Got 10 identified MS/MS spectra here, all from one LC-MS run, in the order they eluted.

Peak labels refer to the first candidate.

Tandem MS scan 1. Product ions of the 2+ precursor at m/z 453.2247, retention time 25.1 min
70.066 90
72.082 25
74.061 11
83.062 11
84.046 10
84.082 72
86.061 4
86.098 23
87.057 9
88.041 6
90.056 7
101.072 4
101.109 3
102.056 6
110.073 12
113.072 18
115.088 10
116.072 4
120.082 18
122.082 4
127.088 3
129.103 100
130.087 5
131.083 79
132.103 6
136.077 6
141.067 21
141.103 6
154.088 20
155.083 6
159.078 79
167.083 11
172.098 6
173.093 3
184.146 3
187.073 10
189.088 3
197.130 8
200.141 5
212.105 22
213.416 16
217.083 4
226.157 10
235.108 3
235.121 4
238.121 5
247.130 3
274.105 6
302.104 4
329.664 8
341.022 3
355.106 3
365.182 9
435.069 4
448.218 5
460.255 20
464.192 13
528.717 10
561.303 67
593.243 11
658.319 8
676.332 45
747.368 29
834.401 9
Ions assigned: 74.061 [T immonium]; 86.098 [L/I immonium]; 88.041 [D immonium]; 131.083 [a2]; 132.103 [y1]; 141.067 [b2-H2O]; 159.078 [b2]; 187.073 [int(AD)]; 189.088 [int(DT-CO)]; 212.105 [b3-H2O]; 217.083 [int(DT)]; 247.130 [y2]; 274.105 [int(SAD)]; 329.664 [y6-H2O++]; 365.182 [y7-H2O++]; 460.255 [y4]; 561.303 [y5]; 658.319 [y6-H2O]; 676.332 [y6]; 747.368 [y7]; 834.401 [y8]
Proposed peptide: ASADTGRDL
ID confidence: almost certain, 99%
Modifications: none; Chemical formula: C35H60N12O16; Monoisotopic mass: 904.4250 Da; Precursor error: +10.8 ppm; Protein match: Spectrin beta chain, non-erythrocytic 2 (SPTBN2, O15020); Species: Homo sapiens

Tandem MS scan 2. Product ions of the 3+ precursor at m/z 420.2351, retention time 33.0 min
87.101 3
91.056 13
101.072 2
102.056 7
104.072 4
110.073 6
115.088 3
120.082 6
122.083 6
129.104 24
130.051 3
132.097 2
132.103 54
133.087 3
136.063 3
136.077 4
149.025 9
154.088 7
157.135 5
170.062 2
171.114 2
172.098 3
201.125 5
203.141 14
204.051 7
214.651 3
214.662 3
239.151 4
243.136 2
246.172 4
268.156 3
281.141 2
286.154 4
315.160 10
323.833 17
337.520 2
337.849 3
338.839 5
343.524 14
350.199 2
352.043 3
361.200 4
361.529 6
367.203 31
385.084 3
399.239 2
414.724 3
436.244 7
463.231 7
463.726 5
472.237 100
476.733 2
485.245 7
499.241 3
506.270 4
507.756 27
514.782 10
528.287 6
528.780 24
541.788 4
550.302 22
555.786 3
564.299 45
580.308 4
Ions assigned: 102.056 [E immonium]; 132.103 [y1]; 203.141 [y2]; 286.154 [b2]; 350.199 [b5++]; 414.724 [b6++]; 463.231 [b7-H2O++]; 463.726 [b7-NH3++]; 472.237 [b7++]; 528.780 [b8++]; 555.786 [b9-NH3++]; 564.299 [b9++]
Proposed peptide: REREKEDIAL
ID confidence: almost certain, 99%
Modifications: none; Chemical formula: C52H91N17O19; Monoisotopic mass: 1257.6677 Da; Precursor error: +12.5 ppm; Protein match: Rho-related BTB domain-containing protein 1 (RHOBTB1, O94844); Species: Homo sapiens

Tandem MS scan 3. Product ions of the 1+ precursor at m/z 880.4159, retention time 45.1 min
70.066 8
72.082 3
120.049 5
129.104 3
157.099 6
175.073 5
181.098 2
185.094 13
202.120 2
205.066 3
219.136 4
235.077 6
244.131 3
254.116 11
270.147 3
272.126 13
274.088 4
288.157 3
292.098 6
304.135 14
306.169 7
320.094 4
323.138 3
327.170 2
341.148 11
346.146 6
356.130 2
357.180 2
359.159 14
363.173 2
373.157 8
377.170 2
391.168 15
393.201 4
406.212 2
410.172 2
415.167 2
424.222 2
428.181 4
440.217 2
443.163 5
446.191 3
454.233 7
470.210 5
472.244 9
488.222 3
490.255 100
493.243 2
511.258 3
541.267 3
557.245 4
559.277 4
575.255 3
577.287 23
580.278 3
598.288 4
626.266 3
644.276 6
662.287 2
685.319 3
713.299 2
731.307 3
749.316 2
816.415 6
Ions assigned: 70.066 [P immonium]; 72.082 [V immonium]; 129.104 [a2]; 157.099 [b2]; 175.073 [int(SS)]; 185.094 [int(SP)]; 205.066 [int(GM[Oxidation])]; 219.136 [y2]; 235.077 [int(M[Oxidation]S)]; 254.116 [int(SPS-H2O)]; 272.126 [int(SPS)]; 274.088 [int(GM[Oxidation]S-H2O)]; 288.157 [y3-H2O]; 292.098 [int(GM[Oxidation]S)]; 304.135 [b3]; 306.169 [y3]; 327.170 [b4-CH4SO]; 359.159 [int(SPSS)]; 363.173 [a4]; 373.157 [b4-H2O]; 391.168 [b4]; 393.201 [y4]; 424.222 [b5-CH4SO]; 470.210 [b5-H2O]; 472.244 [y5-H2O]; 488.222 [b5]; 490.255 [y5]; 511.258 [b6-CH4SO]; 557.245 [b6-H2O]; 559.277 [y6-H2O]; 575.255 [b6]; 577.287 [y6]; 598.288 [b7-CH4SO]; 644.276 [b7-H2O]; 662.287 [b7]; 685.319 [b8-CH4SO]; 731.307 [b8-H2O]; 749.316 [b8]; 816.415 [precursor-CH4SO]
Proposed peptide: VGM[Oxidation]SPSSSL
ID confidence: almost certain, 99%
Modifications: oxidation on M3; Chemical formula: C35H61N9O15S; Monoisotopic mass: 879.4008 Da; Precursor error: +8.9 ppm; Protein match: Kinesin-like protein KIF1A (KIF1A, Q12756); Species: Homo sapiens

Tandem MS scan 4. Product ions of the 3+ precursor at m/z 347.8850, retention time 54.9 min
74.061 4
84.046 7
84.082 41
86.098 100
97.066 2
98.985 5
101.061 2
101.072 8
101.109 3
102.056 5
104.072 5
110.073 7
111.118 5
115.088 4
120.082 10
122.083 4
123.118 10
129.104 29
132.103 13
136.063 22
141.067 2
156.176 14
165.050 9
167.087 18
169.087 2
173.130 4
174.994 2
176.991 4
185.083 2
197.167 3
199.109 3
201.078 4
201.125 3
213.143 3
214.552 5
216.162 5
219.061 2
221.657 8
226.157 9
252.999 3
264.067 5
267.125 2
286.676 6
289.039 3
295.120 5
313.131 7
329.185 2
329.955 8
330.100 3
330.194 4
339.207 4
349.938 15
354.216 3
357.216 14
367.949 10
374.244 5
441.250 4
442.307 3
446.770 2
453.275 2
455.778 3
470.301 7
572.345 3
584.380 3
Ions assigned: 84.046 [Q-NH3 immonium]; 84.082 [K-NH3 immonium]; 86.098 [L/I immonium]; 101.072 [Q immonium]; 101.109 [a1]; 132.103 [y1]; 201.125 [y2-H2O]; 286.676 [y5++]; 329.185 [y3-H2O]; 339.207 [b3-H2O]; 354.216 [int(PKQ)]; 357.216 [b3]; 441.250 [int(PKQS)]; 442.307 [a4]; 446.770 [b8-H2O++]; 453.275 [b4-NH3]; 455.778 [b8++]; 470.301 [b4]; 572.345 [y5]
Proposed peptide: KLDIPKQSI
ID confidence: highly likely, 90%
Modifications: none; Chemical formula: C47H84N12O14; Monoisotopic mass: 1040.6230 Da; Precursor error: +9.7 ppm; Protein match: Actin-related protein 2/3 complex subunit 1A (ARPC1A, Q92747); Species: Homo sapiens

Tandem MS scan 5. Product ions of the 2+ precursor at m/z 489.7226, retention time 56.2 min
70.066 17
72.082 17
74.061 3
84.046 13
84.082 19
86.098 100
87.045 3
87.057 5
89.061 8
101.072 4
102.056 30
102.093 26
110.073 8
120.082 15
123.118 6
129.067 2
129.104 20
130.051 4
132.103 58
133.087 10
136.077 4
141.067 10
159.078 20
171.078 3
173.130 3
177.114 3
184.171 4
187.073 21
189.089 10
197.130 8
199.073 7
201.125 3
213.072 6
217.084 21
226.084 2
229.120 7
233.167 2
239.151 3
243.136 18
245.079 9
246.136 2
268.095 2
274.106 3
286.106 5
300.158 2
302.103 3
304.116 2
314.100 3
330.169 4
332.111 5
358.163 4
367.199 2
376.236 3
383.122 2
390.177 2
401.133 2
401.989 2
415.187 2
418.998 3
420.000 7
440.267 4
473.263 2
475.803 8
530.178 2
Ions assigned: 84.046 [E-H2O immonium]; 86.098 [L/I immonium]; 102.056 [E immonium]; 132.103 [y1]; 159.078 [a2]; 187.073 [b2]; 243.136 [y2-H2O]; 286.106 [int(ESS-H2O)]; 300.158 [b3]; 304.116 [int(ESS)]; 314.100 [int(DES-H2O)]; 330.169 [y3-H2O]; 332.111 [int(DES)]; 358.163 [int(EID)]; 415.187 [b4]
Proposed peptide: GEIDESSEL
ID confidence: almost certain, 98%
Modifications: none; Chemical formula: C39H63N9O20; Monoisotopic mass: 977.4189 Da; Precursor error: +12.0 ppm; Protein match: Serine/threonine-protein kinase N2 (PKN2, Q16513); Species: Homo sapiens

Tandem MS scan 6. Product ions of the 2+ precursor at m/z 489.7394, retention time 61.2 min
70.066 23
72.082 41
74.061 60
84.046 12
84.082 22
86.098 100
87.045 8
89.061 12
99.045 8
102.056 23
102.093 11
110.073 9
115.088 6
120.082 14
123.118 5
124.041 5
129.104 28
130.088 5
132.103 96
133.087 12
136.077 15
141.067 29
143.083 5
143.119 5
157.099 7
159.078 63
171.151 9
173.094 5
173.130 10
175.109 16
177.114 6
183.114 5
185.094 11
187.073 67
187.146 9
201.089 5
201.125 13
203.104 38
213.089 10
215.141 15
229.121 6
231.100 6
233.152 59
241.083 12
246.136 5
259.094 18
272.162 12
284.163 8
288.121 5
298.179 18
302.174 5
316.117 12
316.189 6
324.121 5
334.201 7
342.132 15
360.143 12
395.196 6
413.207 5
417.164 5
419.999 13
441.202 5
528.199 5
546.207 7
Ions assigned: 72.082 [V immonium]; 74.061 [T immonium]; 84.046 [E-H2O immonium]; 86.098 [L/I immonium]; 102.056 [E immonium]; 132.103 [y1]; 159.078 [a2]; 173.130 [int(TV-CO)]; 175.109 [int(TT-CO)]; 183.114 [int(TV-H2O)]; 185.094 [int(TT-H2O)]; 187.073 [b2]; 201.125 [int(TV)]; 203.104 [int(TT)]; 213.089 [int(ET-H2O)]; 215.141 [y2-H2O]; 231.100 [int(ET)]; 233.152 [y2]; 241.083 [int(EE-H2O)]; 259.094 [int(EE)]; 284.163 [int(TVT-H2O)]; 288.121 [a3]; 302.174 [int(TVT)]; 316.117 [b3]; 316.189 [y3-H2O]; 334.201 [y3]; 342.132 [int(EET-H2O)]; 360.143 [int(EET)]; 528.199 [b5-H2O]; 546.207 [b5]
Proposed peptide: GEEETVTTL
ID confidence: almost certain, 99%
Modifications: none; Chemical formula: C40H67N9O19; Monoisotopic mass: 977.4553 Da; Precursor error: +9.1 ppm; Protein match: Erbin (ERBIN, Q96RT1); Species: Homo sapiens

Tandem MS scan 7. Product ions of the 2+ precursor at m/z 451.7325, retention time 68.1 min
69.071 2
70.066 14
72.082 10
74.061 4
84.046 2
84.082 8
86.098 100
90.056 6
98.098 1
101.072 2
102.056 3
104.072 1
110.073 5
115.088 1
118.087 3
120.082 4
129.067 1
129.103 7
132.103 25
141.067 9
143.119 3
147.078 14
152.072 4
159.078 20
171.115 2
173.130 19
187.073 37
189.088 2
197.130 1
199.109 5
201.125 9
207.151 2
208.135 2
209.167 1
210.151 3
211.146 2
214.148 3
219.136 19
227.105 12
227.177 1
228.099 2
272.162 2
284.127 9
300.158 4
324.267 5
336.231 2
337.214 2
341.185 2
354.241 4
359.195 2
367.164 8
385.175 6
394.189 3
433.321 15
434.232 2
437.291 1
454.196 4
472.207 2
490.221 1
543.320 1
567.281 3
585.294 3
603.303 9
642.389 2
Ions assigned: 70.066 [P immonium]; 74.061 [T immonium]; 84.046 [E-H2O immonium]; 86.098 [L/I immonium]; 102.056 [E immonium]; 132.103 [y1]; 159.078 [a2]; 187.073 [b2]; 189.088 [int(TS)]; 199.109 [int(PE-CO)]; 201.125 [y2-H2O]; 211.146 [int(LP)]; 219.136 [y2]; 227.105 [int(PE)]; 272.162 [a3]; 284.127 [int(PEG)]; 300.158 [b3]; 359.195 [y4-H2O]; 385.175 [int(PEGT)]; 472.207 [int(PEGTS)]; 585.294 [y6-H2O]; 603.303 [y6]
Proposed peptide: GELPEGTSI
ID confidence: almost certain, 98%
Modifications: none; Chemical formula: C38H63N9O16; Monoisotopic mass: 901.4393 Da; Precursor error: +12.4 ppm; Protein match: Transcriptional regulator protein Pur-beta (PURB, Q96QR8); Species: Homo sapiens

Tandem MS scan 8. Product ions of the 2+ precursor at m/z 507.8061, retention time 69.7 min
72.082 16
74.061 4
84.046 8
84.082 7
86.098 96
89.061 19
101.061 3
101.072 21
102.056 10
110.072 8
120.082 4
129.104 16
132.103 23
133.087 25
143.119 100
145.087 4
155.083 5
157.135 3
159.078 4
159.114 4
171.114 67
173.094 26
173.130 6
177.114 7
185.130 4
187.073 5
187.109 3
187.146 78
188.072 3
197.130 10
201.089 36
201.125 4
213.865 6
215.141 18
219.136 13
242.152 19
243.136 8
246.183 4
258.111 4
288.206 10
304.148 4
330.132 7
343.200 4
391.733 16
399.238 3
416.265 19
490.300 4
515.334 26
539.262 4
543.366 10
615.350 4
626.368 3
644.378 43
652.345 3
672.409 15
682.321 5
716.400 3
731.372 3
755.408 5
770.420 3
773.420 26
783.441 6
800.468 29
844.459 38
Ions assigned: 74.061 [a1]; 84.046 [E-H2O immonium]; 86.098 [L/I immonium]; 101.072 [Q immonium]; 102.056 [E immonium]; 132.103 [y1]; 187.146 [a2]; 197.130 [b2-H2O]; 215.141 [b2]; 343.200 [b3]; 391.733 [y7-H2O++]; 543.366 [y5]; 672.409 [y6]; 770.420 [b7]; 783.441 [y7-NH3]; 800.468 [y7]
Proposed peptide: TLQEARALL
ID confidence: almost certain, 99%
Modifications: none; Chemical formula: C44H79N13O14; Monoisotopic mass: 1013.5869 Da; Precursor error: +10.5 ppm; Protein match: Latent-transforming growth factor beta-binding protein 4 (LTBP4, Q8N2S1); Species: Homo sapiens

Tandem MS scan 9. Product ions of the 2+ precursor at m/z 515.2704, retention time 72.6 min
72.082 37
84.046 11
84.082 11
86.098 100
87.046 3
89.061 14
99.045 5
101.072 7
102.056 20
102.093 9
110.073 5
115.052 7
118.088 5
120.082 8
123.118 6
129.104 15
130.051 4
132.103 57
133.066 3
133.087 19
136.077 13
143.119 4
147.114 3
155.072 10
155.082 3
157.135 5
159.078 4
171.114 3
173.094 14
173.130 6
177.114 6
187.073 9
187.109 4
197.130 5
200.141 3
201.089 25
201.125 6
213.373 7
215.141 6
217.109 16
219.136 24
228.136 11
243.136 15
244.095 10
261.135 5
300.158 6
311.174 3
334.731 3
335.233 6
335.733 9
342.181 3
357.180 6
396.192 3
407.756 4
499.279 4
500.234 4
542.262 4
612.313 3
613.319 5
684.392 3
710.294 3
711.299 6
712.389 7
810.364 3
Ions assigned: 72.082 [V immonium]; 84.046 [E-H2O immonium]; 86.098 [L/I immonium]; 101.072 [Q immonium]; 102.056 [E immonium]; 115.052 [int(GG)]; 132.103 [y1]; 143.119 [int(LG-CO)]; 159.078 [int(GE-CO)]; 171.114 [int(LG)]; 173.094 [a2]; 187.073 [int(GE)]; 200.141 [int(VQ-CO)]; 201.089 [b2]; 228.136 [int(VQ)]; 243.136 [y2-H2O]; 244.095 [int(GGE)]; 300.158 [b3]; 342.181 [int(VQN)]; 357.180 [y4-H2O]; 542.262 [b5]
Proposed peptide: AEVQNLGGEL
ID confidence: almost certain, 99%
Modifications: none; Chemical formula: C43H72N12O17; Monoisotopic mass: 1028.5138 Da; Precursor error: +12.0 ppm

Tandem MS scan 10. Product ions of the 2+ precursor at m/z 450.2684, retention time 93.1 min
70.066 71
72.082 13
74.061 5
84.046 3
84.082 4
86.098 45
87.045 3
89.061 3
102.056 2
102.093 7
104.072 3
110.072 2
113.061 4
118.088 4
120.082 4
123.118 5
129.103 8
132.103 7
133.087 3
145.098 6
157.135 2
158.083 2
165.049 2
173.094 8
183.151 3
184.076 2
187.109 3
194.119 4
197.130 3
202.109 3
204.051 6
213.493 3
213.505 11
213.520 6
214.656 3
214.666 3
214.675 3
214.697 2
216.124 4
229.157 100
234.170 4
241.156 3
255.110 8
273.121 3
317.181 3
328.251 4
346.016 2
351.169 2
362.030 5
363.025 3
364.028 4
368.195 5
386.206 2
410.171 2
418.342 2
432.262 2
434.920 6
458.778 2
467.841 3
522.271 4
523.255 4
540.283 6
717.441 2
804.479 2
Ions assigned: 70.066 [P immonium]; 74.061 [a1]; 86.098 [L/I immonium]; 132.103 [y1]; 145.098 [a2]; 173.094 [b2]; 229.157 [y2]; 255.110 [int(NGT-H2O)]; 273.121 [int(NGT)]; 386.206 [int(INGT)]; 540.283 [b6-H2O]
Proposed peptide: TAINGTLPL
ID confidence: highly likely, 90%
Modifications: none; Chemical formula: C40H70N10O13; Monoisotopic mass: 898.5124 Da; Precursor error: +11.0 ppm; Protein match: Transcription factor SOX-2 (SOX2, P48431); Species: Homo sapiens

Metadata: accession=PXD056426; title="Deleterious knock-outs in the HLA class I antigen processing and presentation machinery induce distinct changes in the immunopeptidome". Sample origin: Homo sapiens. Conditions of this sample: strain: HAP1; material: cultured cells; extract: HLA class I immunopeptides (W6/32 immunoprecipitation). Enzyme: none (no digestion step). The instrument was Q Exactive HF, and the fragmentation method was HCD.